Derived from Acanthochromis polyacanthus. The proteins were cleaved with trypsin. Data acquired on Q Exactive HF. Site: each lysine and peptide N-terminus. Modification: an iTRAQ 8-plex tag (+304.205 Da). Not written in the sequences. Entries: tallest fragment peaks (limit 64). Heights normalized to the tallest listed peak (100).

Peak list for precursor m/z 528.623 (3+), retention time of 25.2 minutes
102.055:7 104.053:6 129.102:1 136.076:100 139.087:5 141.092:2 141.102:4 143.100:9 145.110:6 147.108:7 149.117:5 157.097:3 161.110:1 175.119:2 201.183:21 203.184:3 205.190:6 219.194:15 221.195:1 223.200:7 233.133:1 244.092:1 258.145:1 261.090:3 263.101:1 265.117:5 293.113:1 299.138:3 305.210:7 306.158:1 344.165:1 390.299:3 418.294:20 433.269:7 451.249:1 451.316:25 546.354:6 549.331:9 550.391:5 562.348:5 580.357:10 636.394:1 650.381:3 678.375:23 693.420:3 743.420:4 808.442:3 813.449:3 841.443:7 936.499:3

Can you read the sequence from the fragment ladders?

For precursor m/z 528.623 and charge 3+: neutral mass 1582.847 Da.

In the y series, reading runs from the C-terminus and begins at water plus a proton (19.018):
y1 451.316: +432.298 = K(+304.21)
y2 580.357: +129.041 = E
y3 743.420: +163.063 = Y
From: last y ion; to: whole peptide (MH+); difference: 840.43 = an open gap

b series | from N-terminus | start H+ (1.007):
b1 418.294: +417.287 = L/I with the terminal +304.21
b2 549.331: +131.037 = M
b3 678.375: +129.044 = E
b4 841.443: +163.068 = Y
Last b -> MH+ - H2O (whole peptide): 724.40 = an open gap

The matching sequence is IMEYYEK, which has a calculated mass of 1582.853 Da. Note that the steps do not separate L from I.

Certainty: high, 99%
Fragment assignments: y1 +K (451.32), y2 +E (580.36), y3 +Y (743.42), b1 +I (418.29), b2 +M (549.33), b3 +E (678.38), b4 +Y (841.44), y2-18 (562.35), a1 (390.30), a3 (650.38), a4 (813.45), internal ME (261.09), internal EY-28 (265.12), internal EY (293.11), E immonium (102.06), M immonium (104.05), Y immonium (136.08), intact tag (305.21)